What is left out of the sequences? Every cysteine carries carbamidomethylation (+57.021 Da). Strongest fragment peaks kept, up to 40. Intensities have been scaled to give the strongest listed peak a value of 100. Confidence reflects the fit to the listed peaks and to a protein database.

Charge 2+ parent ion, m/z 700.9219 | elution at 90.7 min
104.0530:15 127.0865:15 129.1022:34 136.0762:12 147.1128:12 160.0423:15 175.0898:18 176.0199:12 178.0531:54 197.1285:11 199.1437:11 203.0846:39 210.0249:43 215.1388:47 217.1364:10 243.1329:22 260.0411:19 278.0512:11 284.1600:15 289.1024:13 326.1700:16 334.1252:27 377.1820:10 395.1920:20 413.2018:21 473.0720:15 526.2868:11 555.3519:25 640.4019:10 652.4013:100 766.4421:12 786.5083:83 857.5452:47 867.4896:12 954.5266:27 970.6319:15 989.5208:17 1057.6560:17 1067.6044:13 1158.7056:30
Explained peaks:
- 147.11: y1 +K
- 786.51: y7
- 857.55: y8 +A
- 970.63: y9 +L
- 1057.66: y10 +S
- 1158.71: y11 +T
- 243.13: b2 +EI
- 129.10: y1-H2O
- 326.17: b3-H2O
- 413.20: b4-H2O
- 526.29: b5-H2O
- 215.14: a2
- 640.40: internal PSTIKI
Putative peptide: EITSLAPSTIKIK, probability 0.99
Elemental formula: C63H113N15O20
Precursor error: +0.4 ppm
Matched intensity: 38%
Cleavages seen: 6 of 12
Measured neutral mass: 1399.829 Da
Stretches of unproven order: E1-I2, P7-I12
Apparently also in the isolation window: AMMLSTNPPPITK (2+, m/z 700.87): b2 203.08, b3 334.13, y5 555.35, y6 652.40, y7 766.44, y8 867.49, y9 954.53, y10 1067.60

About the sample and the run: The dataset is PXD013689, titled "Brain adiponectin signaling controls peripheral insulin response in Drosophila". The biological material was derived from Drosophila melanogaster. Experimental condition: material: whole larvae lysate; extract: anti-Myc immunoprecipitation. The digestion used trypsin. MS instrument: Q Exactive.